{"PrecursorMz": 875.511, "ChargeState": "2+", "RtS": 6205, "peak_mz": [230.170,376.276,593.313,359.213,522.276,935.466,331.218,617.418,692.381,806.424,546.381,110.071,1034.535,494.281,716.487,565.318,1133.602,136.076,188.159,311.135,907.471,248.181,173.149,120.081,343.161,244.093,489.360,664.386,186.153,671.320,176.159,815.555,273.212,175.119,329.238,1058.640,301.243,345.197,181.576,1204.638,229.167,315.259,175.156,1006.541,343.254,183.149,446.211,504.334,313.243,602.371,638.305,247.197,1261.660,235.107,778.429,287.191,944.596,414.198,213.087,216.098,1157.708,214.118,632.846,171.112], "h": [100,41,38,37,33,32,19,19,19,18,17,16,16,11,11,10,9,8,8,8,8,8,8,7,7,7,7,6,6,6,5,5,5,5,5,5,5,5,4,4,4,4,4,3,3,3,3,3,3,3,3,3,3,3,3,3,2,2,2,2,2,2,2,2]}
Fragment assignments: 376.276 y1, 489.360 y2, 546.381 y3, 617.418 y4, 716.487 y5, 815.555 y6, 944.596 y7, 1058.640 y8, 1157.708 y9, 359.213 b1, 522.276 b2, 593.313 b3, 692.381 b4, 806.424 b5, 935.466 b6, 1034.535 b7, 1133.602 b8, 1204.638 b9, 1261.660 b10, 331.218 a1, 494.281 a2, 565.318 a3, 664.386 a4, 778.429 a5, 907.471 a6, 1006.541 a7, 171.112 internal AV, 214.118 internal VN, 216.098 internal NE-CO, 235.107 internal YA, 244.093 internal NE, 343.161 internal VNE, 414.198 internal AVNE, 136.076 immonium Y, 230.170 tag ion
Matches:
#1 [TMT6plex]-EYAVNEVVAGIK[TMT6plex] | 99%
Modified residues: a TMT 6/10/11-plex tag on the N-terminus and a TMT 6/10/11-plex tag on K12
Monoisotopic mass: 1749.0078 Da
Intensity explained: 78%
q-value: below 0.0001
Protein match: Mortality factor 4-like protein 1 (Morf4l1, P60762)
Measured neutral mass: 1749.007 Da

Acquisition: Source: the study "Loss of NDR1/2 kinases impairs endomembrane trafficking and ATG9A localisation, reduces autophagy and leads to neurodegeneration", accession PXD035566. Sample: Mus musculus. Experimental condition: strain: C57BL/6J background; material: hippocampus; time: postnatal day 20; extract: total proteome (phospho-enrichment flow-through), high-pH reversed-phase fraction; tmt mix: 5 control and 5 Ndr1/2 double knockout hippocampi; fraction: high-pH fraction 4. The protease here was trypsin. Data were collected with HCD fragmentation on Orbitrap Eclipse.